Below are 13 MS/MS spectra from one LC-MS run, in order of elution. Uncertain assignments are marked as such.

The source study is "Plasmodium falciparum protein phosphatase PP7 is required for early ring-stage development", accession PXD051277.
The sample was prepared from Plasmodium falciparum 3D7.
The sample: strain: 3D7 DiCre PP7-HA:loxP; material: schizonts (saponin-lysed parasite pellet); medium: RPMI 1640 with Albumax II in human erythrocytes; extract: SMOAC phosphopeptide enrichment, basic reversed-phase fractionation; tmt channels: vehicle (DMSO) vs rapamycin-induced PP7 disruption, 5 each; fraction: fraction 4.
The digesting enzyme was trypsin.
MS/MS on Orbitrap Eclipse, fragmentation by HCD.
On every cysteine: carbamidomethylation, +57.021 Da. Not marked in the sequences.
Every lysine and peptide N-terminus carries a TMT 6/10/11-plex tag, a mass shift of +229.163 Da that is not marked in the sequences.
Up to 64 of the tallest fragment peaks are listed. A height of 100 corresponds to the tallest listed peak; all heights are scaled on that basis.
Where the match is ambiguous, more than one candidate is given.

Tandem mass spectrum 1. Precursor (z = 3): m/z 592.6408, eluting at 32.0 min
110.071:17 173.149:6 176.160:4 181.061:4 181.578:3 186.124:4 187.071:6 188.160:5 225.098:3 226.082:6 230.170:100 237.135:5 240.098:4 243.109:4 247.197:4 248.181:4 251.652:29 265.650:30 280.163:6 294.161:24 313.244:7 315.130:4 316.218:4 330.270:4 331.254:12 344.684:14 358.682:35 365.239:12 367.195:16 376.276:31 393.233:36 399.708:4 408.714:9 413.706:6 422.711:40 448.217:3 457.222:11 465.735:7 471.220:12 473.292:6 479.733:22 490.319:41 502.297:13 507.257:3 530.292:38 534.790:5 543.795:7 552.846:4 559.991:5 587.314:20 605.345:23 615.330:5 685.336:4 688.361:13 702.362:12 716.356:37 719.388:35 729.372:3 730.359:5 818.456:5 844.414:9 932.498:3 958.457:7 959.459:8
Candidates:
- YHGEQNVNDNK (0.99)
Calculated mass: 1774.9004 Da
Taxon: Plasmodium falciparum
Assignments:
mz,ion
376.28,y1
490.32,y2
605.35,y3
719.39,y4
818.46,y5
932.50,y6
393.23,b1
530.29,b2
265.65,b2^2+
587.31,b3
294.16,b3^2+
716.36,b4
358.68,b4^2+
844.41,b5
422.71,b5^2+
958.46,b6
479.73,b6^2+
473.29,y2-NH3
702.36,y4-NH3
413.71,b5-H2O^2+
471.22,b6-NH3^2+
365.24,a1
502.30,a2
688.36,a4
187.07,int GE
243.11,int QN
315.13,int GEQ
110.07,Imm-H
230.17,cleaved tag
959.46,b6 isotope

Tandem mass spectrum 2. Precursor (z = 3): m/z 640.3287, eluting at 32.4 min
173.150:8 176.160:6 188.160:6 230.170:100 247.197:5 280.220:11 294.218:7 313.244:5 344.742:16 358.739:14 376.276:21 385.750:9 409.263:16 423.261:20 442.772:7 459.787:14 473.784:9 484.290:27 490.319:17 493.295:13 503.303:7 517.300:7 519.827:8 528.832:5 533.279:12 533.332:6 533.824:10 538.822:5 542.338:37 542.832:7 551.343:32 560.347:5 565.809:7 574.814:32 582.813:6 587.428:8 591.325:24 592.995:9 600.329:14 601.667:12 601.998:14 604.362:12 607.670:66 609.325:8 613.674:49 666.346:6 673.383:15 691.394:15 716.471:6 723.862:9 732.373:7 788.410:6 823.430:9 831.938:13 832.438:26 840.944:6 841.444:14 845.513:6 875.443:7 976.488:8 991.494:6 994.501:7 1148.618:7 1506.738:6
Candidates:
- KEETSDS(+79.97)NNK (0.98)
Calculated mass: 1917.9653 Da
Taxon: Plasmodium falciparum
Assignments:
mz,ion
376.28,y1
490.32,y2
604.36,y3
587.43,b1
294.22,b1^2+
716.47,b2
358.74,b2^2+
845.51,b3
423.26,b3^2+
473.78,b4^2+
517.30,b5^2+
1148.62,b6
574.81,b6^2+
673.38,y4-H3PO4
788.41,y5-H3PO4
875.44,y6-H3PO4
976.49,y7-H3PO4
565.81,b6-H2O^2+
609.33,b7-H3PO4^2+
666.35,b8-H3PO4^2+
607.67,parent-H3PO4^3+
230.17,cleaved tag

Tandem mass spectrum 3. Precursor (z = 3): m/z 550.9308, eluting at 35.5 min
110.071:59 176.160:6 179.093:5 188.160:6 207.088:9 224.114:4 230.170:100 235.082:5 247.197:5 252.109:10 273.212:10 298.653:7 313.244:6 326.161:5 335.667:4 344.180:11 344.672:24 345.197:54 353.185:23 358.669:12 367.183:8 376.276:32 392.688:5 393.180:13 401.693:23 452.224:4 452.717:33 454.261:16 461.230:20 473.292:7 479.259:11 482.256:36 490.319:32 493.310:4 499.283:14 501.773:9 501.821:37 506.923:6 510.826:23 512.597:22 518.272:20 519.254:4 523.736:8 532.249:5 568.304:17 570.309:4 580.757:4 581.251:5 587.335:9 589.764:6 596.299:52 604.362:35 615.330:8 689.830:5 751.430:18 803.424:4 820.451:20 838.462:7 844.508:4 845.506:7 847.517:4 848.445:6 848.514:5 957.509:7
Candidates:
- DHNHS(+79.97)FNNK (0.99)
Calculated mass: 1649.7717 Da
Taxon: Plasmodium falciparum
Assignments:
mz,ion
376.28,y1
490.32,y2
604.36,y3
751.43,y4
345.20,b1
482.26,b2
596.30,b3
298.65,b3^2+
367.18,b4^2+
473.29,y2-NH3
587.34,y3-NH3
820.45,y5-H3PO4
957.51,y6-H3PO4
479.26,y6-H3PO4^2+
358.67,b4-NH3^2+
401.69,b5-H3PO4^2+
532.25,b7-H3PO4^2+
454.26,a2
568.30,a3
518.27,parent-H3PO4^3+
224.11,int HN-CO
252.11,int HN
110.07,Imm-H
230.17,cleaved tag

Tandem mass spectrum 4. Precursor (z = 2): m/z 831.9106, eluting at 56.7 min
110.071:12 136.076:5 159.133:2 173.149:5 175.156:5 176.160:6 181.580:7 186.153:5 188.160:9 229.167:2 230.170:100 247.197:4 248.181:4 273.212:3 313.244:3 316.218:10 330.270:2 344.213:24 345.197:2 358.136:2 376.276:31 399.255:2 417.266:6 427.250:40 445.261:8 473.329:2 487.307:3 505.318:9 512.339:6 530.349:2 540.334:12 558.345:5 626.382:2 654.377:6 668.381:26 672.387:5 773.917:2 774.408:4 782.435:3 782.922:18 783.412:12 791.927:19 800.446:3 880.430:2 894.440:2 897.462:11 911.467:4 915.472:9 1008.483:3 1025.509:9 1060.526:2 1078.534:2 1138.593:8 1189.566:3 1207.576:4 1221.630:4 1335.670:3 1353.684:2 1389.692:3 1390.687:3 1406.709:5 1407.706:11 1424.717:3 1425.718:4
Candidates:
- NT(+79.97)LNQDYEK (0.99)
Calculated mass: 1661.8068 Da
Taxon: Plasmodium falciparum
Assignments:
mz,ion
376.28,y1
505.32,y2
668.38,y3
783.41,y4
911.47,y5
1025.51,y6
1138.59,y7
344.21,b1
487.31,y2-H2O
894.44,y5-NH3
1008.48,y6-NH3
1221.63,y8-H3PO4
427.25,b2-H3PO4
540.33,b3-H3PO4
654.38,b4-H3PO4
782.44,b5-H3PO4
897.46,b6-H3PO4
1060.53,b7-H3PO4
1189.57,b8-H3PO4
316.22,a1
782.92,parent-H3PO4^2+
358.14,int NQD
136.08,Imm-Y
230.17,cleaved tag

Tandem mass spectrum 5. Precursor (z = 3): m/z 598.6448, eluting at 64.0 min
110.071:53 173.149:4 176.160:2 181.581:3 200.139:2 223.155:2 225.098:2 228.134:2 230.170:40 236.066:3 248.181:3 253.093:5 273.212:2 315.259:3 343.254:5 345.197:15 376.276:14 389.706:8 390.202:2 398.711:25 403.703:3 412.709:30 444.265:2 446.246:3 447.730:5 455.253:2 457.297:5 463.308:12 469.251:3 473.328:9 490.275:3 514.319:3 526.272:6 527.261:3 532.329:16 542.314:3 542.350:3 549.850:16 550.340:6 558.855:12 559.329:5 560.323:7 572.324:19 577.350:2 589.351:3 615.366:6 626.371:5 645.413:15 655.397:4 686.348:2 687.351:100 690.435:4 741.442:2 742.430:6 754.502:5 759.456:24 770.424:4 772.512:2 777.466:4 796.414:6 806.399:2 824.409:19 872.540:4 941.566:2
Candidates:
- INDDHINIS(+79.97)SK (0.95)
Calculated mass: 1792.9126 Da
Taxon: Plasmodium falciparum
Assignments:
mz,ion
376.28,y1
463.31,y2
343.25,b1
457.30,b2
572.32,b3
687.35,b4
824.41,b5
412.71,b5^2+
469.25,b6^2+
526.27,b7^2+
223.16,y2-H2O^2+
532.33,y3-H3PO4
645.41,y4-H3PO4
759.46,y5-H3PO4
872.54,y6-H3PO4
806.40,b5-H2O
403.70,b5-H2O^2+
315.26,a1
796.41,a5
200.14,int IN-CO
225.10,int DH-CO
228.13,int IN
253.09,int DH
110.07,Imm-H
230.17,cleaved tag

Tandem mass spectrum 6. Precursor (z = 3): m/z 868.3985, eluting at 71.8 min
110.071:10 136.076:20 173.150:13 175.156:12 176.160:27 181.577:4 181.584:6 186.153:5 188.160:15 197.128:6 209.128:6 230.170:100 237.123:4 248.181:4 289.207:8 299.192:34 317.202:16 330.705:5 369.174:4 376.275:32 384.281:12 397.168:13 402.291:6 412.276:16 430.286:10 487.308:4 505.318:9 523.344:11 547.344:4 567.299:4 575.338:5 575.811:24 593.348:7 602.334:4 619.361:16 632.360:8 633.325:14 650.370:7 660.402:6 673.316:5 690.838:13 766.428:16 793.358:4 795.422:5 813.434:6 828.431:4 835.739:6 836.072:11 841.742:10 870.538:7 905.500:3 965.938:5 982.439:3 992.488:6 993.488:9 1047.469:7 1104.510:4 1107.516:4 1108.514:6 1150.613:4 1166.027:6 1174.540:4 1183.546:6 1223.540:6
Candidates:
- S(+79.97)IYGYTNDDDNNRFNEK (0.60)
- SIYGYT(+79.97)NDDDNNRFNEK (0.35)
Too few site-determining ions to place the modification firmly.
Taxon: Plasmodium falciparum
Assignments for the leading candidate:
mz,ion
376.28,y1
505.32,y2
619.36,y3
766.43,y4
1150.61,y7
575.81,y7^2+
633.33,y8^2+
690.84,y9^2+
965.94,y14^2+
1047.47,y15^2+
397.17,b1
673.32,b3
487.31,y2-H2O
602.33,y3-NH3
905.50,y5-NH3
567.30,y7-NH3^2+
412.28,b2-H3PO4
575.34,b3-H3PO4
632.36,b4-H3PO4
795.42,b5-H3PO4
369.17,a1
835.74,parent-H3PO4^3+
136.08,Imm-Y
230.17,cleaved tag
836.07,parent-H3PO4^3+ isotope

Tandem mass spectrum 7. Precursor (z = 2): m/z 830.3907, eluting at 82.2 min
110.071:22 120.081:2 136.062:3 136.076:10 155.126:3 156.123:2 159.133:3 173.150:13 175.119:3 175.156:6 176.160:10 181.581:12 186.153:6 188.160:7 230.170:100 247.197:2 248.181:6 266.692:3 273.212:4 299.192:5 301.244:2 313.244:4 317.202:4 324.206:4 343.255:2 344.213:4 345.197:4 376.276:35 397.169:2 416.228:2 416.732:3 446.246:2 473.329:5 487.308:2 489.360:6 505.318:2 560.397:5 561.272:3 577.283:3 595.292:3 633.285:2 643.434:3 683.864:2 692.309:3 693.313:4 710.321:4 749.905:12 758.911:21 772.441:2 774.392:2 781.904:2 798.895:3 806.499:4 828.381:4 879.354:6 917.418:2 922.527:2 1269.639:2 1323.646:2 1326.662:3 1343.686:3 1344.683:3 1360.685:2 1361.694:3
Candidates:
- SYDDY(+79.97)M(+15.99)ALK (0.99)
Calculated mass: 1658.7669 Da
Taxon: Plasmodium falciparum
Assignments:
mz,ion
376.28,y1
489.36,y2
560.40,y3
317.20,b1
595.29,b3
710.32,b4
643.43,y4-CH4SO
577.28,b3-H2O
692.31,b4-H2O
136.08,Imm-Y
230.17,cleaved tag

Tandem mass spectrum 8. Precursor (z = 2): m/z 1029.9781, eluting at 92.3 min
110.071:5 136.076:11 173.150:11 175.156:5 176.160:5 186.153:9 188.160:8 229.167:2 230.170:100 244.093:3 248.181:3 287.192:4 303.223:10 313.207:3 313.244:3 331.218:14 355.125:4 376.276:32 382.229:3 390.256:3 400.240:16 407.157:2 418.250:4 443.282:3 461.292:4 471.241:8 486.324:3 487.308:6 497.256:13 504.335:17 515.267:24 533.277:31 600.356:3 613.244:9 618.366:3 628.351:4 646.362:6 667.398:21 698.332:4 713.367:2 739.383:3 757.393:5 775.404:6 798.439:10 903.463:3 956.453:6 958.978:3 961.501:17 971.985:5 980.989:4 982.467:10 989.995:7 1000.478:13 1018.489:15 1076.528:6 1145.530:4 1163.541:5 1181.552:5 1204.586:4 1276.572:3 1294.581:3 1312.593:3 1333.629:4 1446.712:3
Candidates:
- TS(+79.97)DIEQDYMYQK (0.95)
Calculated mass: 2057.9423 Da
Taxon: Plasmodium falciparum
Assignments:
mz,ion
376.28,y1
504.34,y2
667.40,y3
798.44,y4
961.50,y5
1076.53,y6
1204.59,y7
1333.63,y8
1446.71,y9
331.22,b1
613.24,b3
486.32,y2-H2O
487.31,y2-NH3
400.24,b2-H3PO4
515.27,b3-H3PO4
628.35,b4-H3PO4
757.39,b5-H3PO4
1000.48,b7-H3PO4
1163.54,b8-H3PO4
1294.58,b9-H3PO4
303.22,a1
980.99,parent-H3PO4^2+
244.09,int QD
407.16,int QDY
136.08,Imm-Y
230.17,cleaved tag

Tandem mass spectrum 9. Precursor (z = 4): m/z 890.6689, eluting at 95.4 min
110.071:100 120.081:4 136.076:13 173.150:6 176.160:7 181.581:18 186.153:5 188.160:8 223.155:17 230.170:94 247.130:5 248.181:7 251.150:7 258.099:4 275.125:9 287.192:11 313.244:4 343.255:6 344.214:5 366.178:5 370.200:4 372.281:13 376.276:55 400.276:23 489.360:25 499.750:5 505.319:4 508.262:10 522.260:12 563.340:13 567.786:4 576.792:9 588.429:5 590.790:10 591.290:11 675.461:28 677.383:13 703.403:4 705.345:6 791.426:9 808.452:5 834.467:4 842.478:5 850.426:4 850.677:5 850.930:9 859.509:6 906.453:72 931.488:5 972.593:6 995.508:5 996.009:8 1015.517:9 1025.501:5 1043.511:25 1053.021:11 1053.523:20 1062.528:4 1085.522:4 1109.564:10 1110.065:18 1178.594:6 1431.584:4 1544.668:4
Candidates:
- GIYNNDHHIDEENM(+15.99)ERNYLS(+79.97)DSVLK (0.98)
Calculated mass: 3558.6492 Da
Taxon: Plasmodium falciparum
Assignments:
mz,ion
376.28,y1
489.36,y2
588.43,y3
675.46,y4
287.19,b1
400.28,b2
563.34,b3
677.38,b4
791.43,b5
906.45,b6
1043.51,b7
522.26,b7^2+
590.79,b8^2+
859.51,y6-H3PO4
972.59,y7-H3PO4
703.40,y10-H3PO4^2+
1025.50,b7-H2O
372.28,a2
1015.52,a7
223.16,int HI-CO
247.13,int HH-CO
251.15,int HI
275.13,int HH
366.18,int HID
110.07,Imm-H
136.08,Imm-Y
230.17,cleaved tag
591.29,b8^2+ isotope

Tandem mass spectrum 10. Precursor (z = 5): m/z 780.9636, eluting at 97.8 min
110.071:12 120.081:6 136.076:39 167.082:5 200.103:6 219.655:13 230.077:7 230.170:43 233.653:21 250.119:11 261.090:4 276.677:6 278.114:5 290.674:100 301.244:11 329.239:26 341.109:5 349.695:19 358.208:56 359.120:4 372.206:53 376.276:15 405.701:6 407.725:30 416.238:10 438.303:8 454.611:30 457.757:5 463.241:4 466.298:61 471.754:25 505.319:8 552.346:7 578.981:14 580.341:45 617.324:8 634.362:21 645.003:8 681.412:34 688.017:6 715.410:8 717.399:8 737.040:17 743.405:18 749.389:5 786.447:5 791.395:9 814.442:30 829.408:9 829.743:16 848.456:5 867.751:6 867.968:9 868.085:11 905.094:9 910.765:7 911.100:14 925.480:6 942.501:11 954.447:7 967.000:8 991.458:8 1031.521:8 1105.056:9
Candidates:
- VHNYAQMEDNYFET(+79.97)DEEDKRVDEEK (0.98)
Calculated mass: 3899.7806 Da
Taxon: Plasmodium falciparum
Assignments:
mz,ion
376.28,y1
505.32,y2
634.36,y3
749.39,y4
848.46,y5
681.41,y7^2+
454.61,y7^3+
867.97,y10^2+
578.98,y10^3+
925.48,y11^2+
617.32,y11^3+
329.24,b1
466.30,b2
233.65,b2^2+
580.34,b3
290.67,b3^2+
743.41,b4
372.21,b4^2+
814.44,b5
407.73,b5^2+
942.50,b6
471.75,b6^2+
967.00,y12-H3PO4^2+
1031.52,y13-H3PO4^2+
1105.06,y14-H3PO4^2+
463.24,b6-NH3^2+
301.24,a1
438.30,a2
552.35,a3
715.41,a4
786.45,a5
200.10,int AQ
230.08,int DN
250.12,int NY-CO
261.09,int ME
278.11,int NY
341.11,int EDN-H2O
359.12,int EDN
110.07,Imm-H
120.08,Imm-F
136.08,Imm-Y
230.17,cleaved tag

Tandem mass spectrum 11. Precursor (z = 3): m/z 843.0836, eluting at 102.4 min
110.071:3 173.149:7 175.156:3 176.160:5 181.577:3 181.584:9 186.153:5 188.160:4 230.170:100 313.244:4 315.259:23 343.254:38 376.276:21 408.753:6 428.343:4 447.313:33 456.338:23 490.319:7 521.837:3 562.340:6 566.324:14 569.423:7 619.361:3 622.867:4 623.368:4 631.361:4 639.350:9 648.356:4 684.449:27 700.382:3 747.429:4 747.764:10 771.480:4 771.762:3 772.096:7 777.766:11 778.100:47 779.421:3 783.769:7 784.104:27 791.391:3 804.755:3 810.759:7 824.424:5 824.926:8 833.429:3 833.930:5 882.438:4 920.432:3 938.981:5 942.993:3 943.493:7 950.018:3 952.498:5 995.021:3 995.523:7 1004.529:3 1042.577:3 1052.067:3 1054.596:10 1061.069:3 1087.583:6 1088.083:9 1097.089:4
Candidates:
- IILDSVS(+79.97)DKECS(+79.97)DAK (0.85)
- IILDS(+79.97)VSDKECS(+79.97)DAK (0.15)
Too few site-determining ions to place the modification firmly.
Calculated mass: 2526.2298 Da
Taxon: Plasmodium falciparum
Assignments for the leading candidate:
mz,ion
376.28,y1
447.31,y2
562.34,y3
343.25,b1
456.34,b2
569.42,b3
684.45,b4
771.48,b5
631.36,y4-H3PO4
791.39,y5-H3PO4
920.43,y6-H3PO4
639.35,y7-H3PO4^2+
1054.60,b8-H3PO4
315.26,a1
428.34,a2
230.17,cleaved tag

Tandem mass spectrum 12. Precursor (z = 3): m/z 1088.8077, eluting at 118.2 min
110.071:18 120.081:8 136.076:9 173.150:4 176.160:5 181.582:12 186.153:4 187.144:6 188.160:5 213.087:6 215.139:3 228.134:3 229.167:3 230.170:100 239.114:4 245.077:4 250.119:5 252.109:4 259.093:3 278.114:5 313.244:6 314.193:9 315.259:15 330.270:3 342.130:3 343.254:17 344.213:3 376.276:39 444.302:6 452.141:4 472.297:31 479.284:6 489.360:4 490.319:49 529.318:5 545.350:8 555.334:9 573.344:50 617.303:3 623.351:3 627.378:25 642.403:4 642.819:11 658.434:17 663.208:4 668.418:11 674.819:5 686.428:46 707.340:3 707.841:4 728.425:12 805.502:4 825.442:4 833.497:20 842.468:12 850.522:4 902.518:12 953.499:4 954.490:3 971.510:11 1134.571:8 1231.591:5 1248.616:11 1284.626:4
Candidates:
- IETIFS(+79.97)M(+15.99)S(+79.97)DDEETINYENTHNK (0.60)
- IETIFS(+79.97)M(+15.99)SDDEET(+79.97)INYENTHNK (0.25)
- IETIFSM(+15.99)S(+79.97)DDEET(+79.97)INYENTHNK (0.15)
Too few site-determining ions to place the modification firmly.
Taxon: Plasmodium falciparum
Assignments for the leading candidate:
mz,ion
376.28,y1
490.32,y2
627.38,y3
314.19,y3^2+
728.43,y4
842.47,y5
971.51,y6
1134.57,y7
1248.62,y8
343.25,b1
472.30,b2
573.34,b3
686.43,b4
833.50,b5
825.44,y5-NH3
953.50,y6-H2O
954.49,y6-NH3
1231.59,y8-NH3
555.33,b3-H2O
668.42,b4-H2O
902.52,b6-H3PO4
315.26,a1
444.30,a2
545.35,a3
658.43,a4
805.50,a5
187.14,int TI-CO
215.14,int TI
228.13,int IN
239.11,int TH
245.08,int DE
250.12,int NY-CO
252.11,int HN
259.09,int EE
278.11,int NY
110.07,Imm-H
120.08,Imm-F
136.08,Imm-Y
230.17,cleaved tag

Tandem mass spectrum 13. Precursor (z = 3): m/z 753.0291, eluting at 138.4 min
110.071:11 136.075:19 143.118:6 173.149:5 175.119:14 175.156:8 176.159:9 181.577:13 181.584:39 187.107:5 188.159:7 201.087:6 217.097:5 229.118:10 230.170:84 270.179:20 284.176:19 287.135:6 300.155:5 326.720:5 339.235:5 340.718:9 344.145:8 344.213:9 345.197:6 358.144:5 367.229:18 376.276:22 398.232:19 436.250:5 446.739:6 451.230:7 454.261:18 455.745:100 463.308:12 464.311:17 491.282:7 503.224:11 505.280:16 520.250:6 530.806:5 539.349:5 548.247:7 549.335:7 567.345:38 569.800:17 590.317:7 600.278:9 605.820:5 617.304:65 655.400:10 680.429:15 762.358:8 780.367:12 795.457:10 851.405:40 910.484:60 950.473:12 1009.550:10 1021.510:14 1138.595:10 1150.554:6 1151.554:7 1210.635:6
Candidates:
- HSLIDDVEAVAYPS(+79.97)FER (0.99)
Calculated mass: 2256.0667 Da
Taxon: Plasmodium falciparum
Assignments:
mz,ion
175.12,y1
451.23,y3
358.14,y5^2+
367.23,b1
454.26,b2
567.35,b3
284.18,b3^2+
680.43,b4
340.72,b4^2+
795.46,b5
398.23,b5^2+
910.48,b6
455.75,b6^2+
1009.55,b7
505.28,b7^2+
1138.60,b8
569.80,b8^2+
287.14,y2-NH3
520.25,y4-H3PO4
617.30,y5-H3PO4
780.37,y6-H3PO4
851.41,y7-H3PO4
950.47,y8-H3PO4
1021.51,y9-H3PO4
1150.55,y10-H3PO4
436.25,b2-H2O
549.34,b3-H2O
446.74,b6-H2O^2+
339.24,a1
539.35,a3
201.09,int EA
229.12,int ID
300.16,int VEA
344.15,int IDD
110.07,Imm-H
136.08,Imm-Y
230.17,cleaved tag
1151.55,y10-H3PO4 isotope